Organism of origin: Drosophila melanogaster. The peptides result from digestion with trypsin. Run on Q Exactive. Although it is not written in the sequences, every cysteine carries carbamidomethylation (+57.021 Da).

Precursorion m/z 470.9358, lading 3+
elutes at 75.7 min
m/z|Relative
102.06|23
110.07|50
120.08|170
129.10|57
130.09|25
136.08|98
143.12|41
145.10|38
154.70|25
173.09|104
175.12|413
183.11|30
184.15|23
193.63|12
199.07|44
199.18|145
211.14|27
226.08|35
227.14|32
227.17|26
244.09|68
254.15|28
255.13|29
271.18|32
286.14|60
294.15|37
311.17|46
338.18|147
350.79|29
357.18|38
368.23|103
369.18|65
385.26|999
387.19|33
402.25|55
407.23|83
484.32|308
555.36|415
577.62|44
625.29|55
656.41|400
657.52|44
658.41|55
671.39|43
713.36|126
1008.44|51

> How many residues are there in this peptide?
13 amino acid residues.

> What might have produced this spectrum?
ENLIDGITAVPIR
Estimated confidence: 99%

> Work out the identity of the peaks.
175.12 -> y1 +R, 385.26 -> y3 +PI, 484.32 -> y4 +V, 555.36 -> y5 +A, 656.41 -> y6 +T, 244.09 -> b2 +EN, 357.18 -> b3 +L, 271.18 -> y2-NH3, 368.23 -> y3-NH3, 226.08 -> b2-H2O, 625.29 -> b6-NH3, 102.06 -> a1, 145.10 -> internal TA-CO, 173.09 -> internal TA, 199.18 -> internal LI-CO, 211.14 -> internal PI, 227.17 -> internal LI, 286.14 -> internal IDG

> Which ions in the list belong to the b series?
b2 and b3.

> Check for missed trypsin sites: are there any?
No site was missed.

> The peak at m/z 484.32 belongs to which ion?
Peak at m/z 484.32, assigned y4: the last 4 residues (VPIR), charge 1+.